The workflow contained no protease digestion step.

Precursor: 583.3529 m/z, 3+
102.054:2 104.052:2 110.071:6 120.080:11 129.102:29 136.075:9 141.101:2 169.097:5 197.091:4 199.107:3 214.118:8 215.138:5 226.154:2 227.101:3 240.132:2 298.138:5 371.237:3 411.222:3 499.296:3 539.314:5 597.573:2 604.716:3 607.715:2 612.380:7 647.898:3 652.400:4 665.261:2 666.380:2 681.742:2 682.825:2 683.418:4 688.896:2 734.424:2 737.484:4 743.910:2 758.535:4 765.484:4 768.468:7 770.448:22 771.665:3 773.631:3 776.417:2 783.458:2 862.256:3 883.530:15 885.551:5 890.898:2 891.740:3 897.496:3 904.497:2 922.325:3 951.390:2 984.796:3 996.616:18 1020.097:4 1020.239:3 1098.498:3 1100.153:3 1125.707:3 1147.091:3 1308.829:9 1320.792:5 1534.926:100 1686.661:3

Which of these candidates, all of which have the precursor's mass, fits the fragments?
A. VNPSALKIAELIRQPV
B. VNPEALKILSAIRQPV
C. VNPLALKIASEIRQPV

Option B, VNPEALKILSAIRQPV. Matched b and y ions by option: 5 for A, 10 for B and 5 for C.

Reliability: very high
Labelled peaks:
- immonium E, 102.054
- b2-NH3, 197.091
- int. PE-CO, 199.107
- b2, 214.118
- y2, 215.138
- int. PE, 227.101
- int. PEA, 298.138
- int. PEAL, 411.222
- y4, 499.296
- int. PEALK, 539.314
- y5, 612.380
- int. PEALKI, 652.400
- y6, 683.418
- b7-H2O, 734.424
- y7, 770.448
- y8, 883.530
- y9, 996.616
- y12, 1308.829
- y14, 1534.926